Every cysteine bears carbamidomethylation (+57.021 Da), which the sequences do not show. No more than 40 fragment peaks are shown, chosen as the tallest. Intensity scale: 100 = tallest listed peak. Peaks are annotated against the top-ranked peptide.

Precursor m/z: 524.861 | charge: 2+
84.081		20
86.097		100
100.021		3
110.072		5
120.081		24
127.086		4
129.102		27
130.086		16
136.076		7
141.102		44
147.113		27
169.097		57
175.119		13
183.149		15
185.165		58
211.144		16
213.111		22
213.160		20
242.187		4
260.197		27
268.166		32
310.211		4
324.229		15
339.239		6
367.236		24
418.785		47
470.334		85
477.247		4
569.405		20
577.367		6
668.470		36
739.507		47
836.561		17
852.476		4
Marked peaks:
- 86.10: immonium L/I
- 470.33: y4
- 185.17: a2
- 169.10: internal PA
- 418.79: y8++
- 739.51: y7
- 141.10: internal PA-CO
- 668.47: y6
- 268.17: internal PAV
- 260.20: y2
- 129.10: y1-H2O
- 147.11: y1
- 367.24: internal PAVV
- 213.16: b2
- 84.08: immonium K-NH3
- 569.41: y5
- 836.56: y8
- 130.09: y1-NH3
- 211.14: internal LP
- 183.15: internal LP-CO
- 324.23: internal PIL
- 577.37: internal PAVVPI
- 242.19: y2-H2O
- 310.21: b3
Proposed sequence: VLPAVVPILK [99%]
Chemical formula: C52H93N11O11; Theoretical neutral mass: 1047.7056 Da; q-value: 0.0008; From protein: Importin subunit alpha (DPMN_018212, A0A9D4NGR0); Location: 402-411; Species: Dreissena polymorpha; Precursor neutral mass: 1047.707 Da; Order not shown by the fragments: V1-L2, P7-I8

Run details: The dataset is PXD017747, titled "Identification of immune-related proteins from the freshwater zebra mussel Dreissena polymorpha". The sample material stems from Dreissena polymorpha. Cleaved with trypsin. Acquisition instrument: Q Exactive HF.